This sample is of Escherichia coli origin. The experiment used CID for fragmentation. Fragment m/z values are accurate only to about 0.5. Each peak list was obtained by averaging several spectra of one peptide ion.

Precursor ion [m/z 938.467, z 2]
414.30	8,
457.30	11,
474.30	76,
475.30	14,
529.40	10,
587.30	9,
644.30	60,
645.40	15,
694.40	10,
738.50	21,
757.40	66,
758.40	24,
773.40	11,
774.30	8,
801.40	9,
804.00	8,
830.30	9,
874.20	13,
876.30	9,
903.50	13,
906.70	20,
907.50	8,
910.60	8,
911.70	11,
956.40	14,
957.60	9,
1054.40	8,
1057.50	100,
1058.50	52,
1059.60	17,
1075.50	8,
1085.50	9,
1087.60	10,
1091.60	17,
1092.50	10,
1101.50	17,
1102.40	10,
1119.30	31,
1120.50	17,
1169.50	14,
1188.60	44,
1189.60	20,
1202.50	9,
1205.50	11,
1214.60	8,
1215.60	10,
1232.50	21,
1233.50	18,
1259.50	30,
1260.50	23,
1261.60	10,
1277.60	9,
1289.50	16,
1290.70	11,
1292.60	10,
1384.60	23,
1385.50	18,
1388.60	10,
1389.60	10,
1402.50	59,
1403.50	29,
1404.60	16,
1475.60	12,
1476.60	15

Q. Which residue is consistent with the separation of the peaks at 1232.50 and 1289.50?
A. The gap comes to 57.00. The residue that fits is glycine (G), residue mass 57.02.

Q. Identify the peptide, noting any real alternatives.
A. ESLASEAMHYLGIPTTR - confident, 99%

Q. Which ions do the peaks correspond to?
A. 1057.50 [y9+], 474.30 [y4+], 757.40 [y7+], 644.30 [y6+], 1402.50 [b13+], 1058.50 [y9+ iso1], 1188.60 [y10+], 1119.30 [b10+], 1259.50 [y11+], 1403.50 [b13+ iso1], 758.40 [y7+ iso1], 1384.60 [b13-H2O+], 1260.50 [y11+ iso1], 738.50 [y13++], 1232.50 [b11+], 1189.60 [y10+ iso1], 1385.50 [b13-H2O+ iso1], 1233.50 [b11+ iso1], 1120.50 [b10+ iso1], 1289.50 [b12+], 645.40 [y6+ iso1], 475.30 [y4+ iso1], 956.40 [b9+], 1475.60 [y13+], 1290.70 [b12+ iso1], 1389.60 [y12+ iso1], 529.40 [y9++], 1388.60 [y12+], 957.60 [b9+ iso1], 587.30 [y5+], 1214.60 [b11-H2O+]

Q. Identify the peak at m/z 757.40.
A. For m/z 757.40, the assignment is y7+: the last 7 residues (LGIPTTR), charge 1+.

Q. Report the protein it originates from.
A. Protein nucleotidyltransferase SelO (selO, P77649), residues 130 to 146.